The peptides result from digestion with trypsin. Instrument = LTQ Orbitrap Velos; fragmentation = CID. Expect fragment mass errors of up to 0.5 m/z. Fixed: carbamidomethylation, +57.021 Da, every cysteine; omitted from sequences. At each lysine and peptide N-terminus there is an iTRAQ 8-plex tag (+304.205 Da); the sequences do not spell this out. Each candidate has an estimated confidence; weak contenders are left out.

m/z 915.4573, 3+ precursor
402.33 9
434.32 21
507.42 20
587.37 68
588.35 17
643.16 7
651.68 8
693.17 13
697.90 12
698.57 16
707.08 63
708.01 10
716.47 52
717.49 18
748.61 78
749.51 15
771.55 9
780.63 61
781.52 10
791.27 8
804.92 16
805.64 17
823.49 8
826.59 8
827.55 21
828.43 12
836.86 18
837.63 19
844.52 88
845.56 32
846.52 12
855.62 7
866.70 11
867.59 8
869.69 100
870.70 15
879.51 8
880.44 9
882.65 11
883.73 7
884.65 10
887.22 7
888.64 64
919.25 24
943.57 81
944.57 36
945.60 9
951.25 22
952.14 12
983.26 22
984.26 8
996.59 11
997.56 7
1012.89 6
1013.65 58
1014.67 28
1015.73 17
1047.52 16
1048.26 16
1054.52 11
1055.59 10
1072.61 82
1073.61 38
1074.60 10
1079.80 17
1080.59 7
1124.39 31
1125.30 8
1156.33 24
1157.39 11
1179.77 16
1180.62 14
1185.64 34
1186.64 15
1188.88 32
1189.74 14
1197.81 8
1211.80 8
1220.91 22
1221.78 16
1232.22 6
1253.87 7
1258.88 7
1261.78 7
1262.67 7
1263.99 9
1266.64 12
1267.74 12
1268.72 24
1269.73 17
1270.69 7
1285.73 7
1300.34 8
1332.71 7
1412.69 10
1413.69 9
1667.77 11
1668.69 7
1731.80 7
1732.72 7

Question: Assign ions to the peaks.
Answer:
402.33  y3
587.37  y5
716.47  y6
844.52  y7
943.57  y8
1072.61  y9
1185.64  y10
1332.71  y11
1731.80  y15
866.70  y15^2+
1156.33  y19^2+
434.32  b1
884.65  b4
1013.65  b5
507.42  b5^2+
1197.81  b7
643.16  b8^2+
1412.69  b9
707.08  b9^2+
780.63  b10^2+
836.86  b11^2+
951.25  b13^2+
1079.80  b15^2+
1285.73  b19^2+
996.59  b5-NH3
1179.77  b7-H2O
1266.64  b8-H2O
588.35  y5 M+1
717.49  y6 M+1
845.56  y7 M+1
944.57  y8 M+1
997.56  b5-NH3 M+1
1014.67  b5 M+1
1073.61  y9 M+1
1186.64  y10 M+1
1267.74  b8-H2O M+1
1413.69  b9 M+1
1732.72  y15 M+1

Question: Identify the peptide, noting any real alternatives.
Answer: EFRFEPSSQM(+15.99)IEVQEGQNLR - 0.99

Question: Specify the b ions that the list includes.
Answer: b1, b4, b5, b7, b8, b9, b10, b11, b13, b15 and b19.